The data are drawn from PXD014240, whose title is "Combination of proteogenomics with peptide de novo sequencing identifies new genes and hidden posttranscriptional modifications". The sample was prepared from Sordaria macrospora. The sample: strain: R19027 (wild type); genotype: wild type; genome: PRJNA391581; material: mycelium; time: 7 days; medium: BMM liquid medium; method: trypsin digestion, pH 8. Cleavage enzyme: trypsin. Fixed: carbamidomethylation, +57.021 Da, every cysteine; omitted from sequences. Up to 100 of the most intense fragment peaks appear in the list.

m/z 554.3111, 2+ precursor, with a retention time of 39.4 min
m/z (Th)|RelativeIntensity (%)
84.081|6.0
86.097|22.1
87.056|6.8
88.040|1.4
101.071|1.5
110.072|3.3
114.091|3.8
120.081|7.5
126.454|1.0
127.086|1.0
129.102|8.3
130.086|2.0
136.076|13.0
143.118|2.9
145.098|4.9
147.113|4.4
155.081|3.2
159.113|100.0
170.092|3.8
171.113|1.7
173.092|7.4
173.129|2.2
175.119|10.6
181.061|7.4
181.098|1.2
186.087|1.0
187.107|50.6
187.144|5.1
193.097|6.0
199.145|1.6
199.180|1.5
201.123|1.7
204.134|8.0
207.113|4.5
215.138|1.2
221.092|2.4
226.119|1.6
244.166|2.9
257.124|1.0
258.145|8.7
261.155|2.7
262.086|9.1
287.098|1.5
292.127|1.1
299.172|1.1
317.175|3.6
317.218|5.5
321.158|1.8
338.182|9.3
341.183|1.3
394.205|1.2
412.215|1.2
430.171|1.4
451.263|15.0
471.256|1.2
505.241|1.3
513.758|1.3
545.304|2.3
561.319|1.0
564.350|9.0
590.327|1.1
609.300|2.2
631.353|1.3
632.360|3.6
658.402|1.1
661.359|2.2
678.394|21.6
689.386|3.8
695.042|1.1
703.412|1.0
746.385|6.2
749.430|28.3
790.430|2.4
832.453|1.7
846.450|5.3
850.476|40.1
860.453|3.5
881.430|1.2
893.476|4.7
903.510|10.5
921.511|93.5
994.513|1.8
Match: SVATANLLYR, probability 99%
Elemental formula: C49H82N14O15
Mass error: -0.7 ppm
Intensity explained: 74%
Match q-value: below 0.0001
Protein match: FAD-binding PCMH-type domain-containing protein (SMACR_09130, A0A8S8ZHL6)
Position in protein: 57-66
Observed mass: 1106.608 Da
Stretches of unproven order: S1-V2
Ion assignments:
86.097  imm L/I
87.056  imm N
136.076  imm Y
143.118  VA-28 internal
145.098  AT-28 internal
155.081  AT-18 internal
159.113  a2
171.113  VA internal
173.092  AT internal
175.119  y1
186.087  AN internal
187.107  b2
258.145  b3
299.172  ANL internal
321.158  y2-17
338.182  y2
341.183  b4-18
412.215  b5-18
451.263  y3
545.304  parent-18^2
564.350  y4
678.394  y5
749.430  y6
850.476  y7
903.510  y8-18
921.511  y8